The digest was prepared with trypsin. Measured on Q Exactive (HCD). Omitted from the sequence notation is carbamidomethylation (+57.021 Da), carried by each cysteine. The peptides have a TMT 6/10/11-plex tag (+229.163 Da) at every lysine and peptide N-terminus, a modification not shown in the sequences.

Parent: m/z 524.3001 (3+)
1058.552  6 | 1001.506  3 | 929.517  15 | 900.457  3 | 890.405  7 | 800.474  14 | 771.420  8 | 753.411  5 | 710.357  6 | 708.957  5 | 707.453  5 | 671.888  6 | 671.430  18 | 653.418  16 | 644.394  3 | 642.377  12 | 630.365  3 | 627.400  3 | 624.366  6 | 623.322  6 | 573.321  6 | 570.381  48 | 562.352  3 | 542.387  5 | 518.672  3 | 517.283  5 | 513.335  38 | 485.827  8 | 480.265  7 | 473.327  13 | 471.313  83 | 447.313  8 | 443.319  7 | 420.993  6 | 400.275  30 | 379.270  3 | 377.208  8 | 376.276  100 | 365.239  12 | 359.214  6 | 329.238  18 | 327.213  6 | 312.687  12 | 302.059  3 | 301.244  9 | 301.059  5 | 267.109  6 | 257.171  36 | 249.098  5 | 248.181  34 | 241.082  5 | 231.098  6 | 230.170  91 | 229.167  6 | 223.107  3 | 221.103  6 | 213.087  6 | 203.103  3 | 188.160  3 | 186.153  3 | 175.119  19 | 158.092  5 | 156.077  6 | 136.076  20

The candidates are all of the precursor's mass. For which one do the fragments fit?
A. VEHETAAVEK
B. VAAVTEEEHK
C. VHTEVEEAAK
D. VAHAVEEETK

B

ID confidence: 0.99
Marked peaks:
int(TE-CO) 203.103
int(TE-H2O) 213.087
intact tag 230.170
int(TE) 231.098
int(EH-H2O) 249.098
y(2)++ 257.171
int(EH) 267.109
a(1)+ 301.244
y(3)-H2O++ 312.687
b(1)+ 329.238
y(1)+ 376.276
y(4)-H2O++ 377.208
b(2)+ 400.275
a(3)+ 443.319
b(3)+ 471.313
y(2)+ 513.335
a(4)+ 542.387
b(4)+ 570.381
y(3)-H2O+ 624.366
y(3)+ 642.377
b(5)-H2O+ 653.418
b(5)+ 671.430
y(4)-H2O+ 753.411
y(4)+ 771.420
b(6)+ 800.474
y(5)+ 900.457
b(7)+ 929.517
y(6)+ 1001.506
b(8)+ 1058.552